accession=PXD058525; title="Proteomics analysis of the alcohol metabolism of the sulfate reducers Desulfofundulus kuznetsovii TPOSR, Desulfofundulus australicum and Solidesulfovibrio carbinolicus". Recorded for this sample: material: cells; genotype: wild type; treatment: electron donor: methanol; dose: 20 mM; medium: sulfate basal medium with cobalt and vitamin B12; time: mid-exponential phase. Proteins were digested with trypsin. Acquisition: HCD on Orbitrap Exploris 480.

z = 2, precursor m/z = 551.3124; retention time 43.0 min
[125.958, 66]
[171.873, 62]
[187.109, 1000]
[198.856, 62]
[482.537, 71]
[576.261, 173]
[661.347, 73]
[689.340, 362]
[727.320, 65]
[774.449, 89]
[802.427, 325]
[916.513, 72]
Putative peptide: HGFSFIILPA (prob. 0.90)
Modifications: none; Molecular formula: C55H80N12O12; Calculated mass: 1100.6019 Da; Matched intensity: 80%; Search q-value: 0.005; Source protein: Uncharacterized protein (C3Y92_01315, A0A4P6HLI5); Neutral mass: 1100.610 Da; Residues the ladder does not order: H1-F5, P9-A10
Interpreted peaks: 187.109 y2, 576.261 b5, 689.340 b6, 802.427 b7, 661.347 a6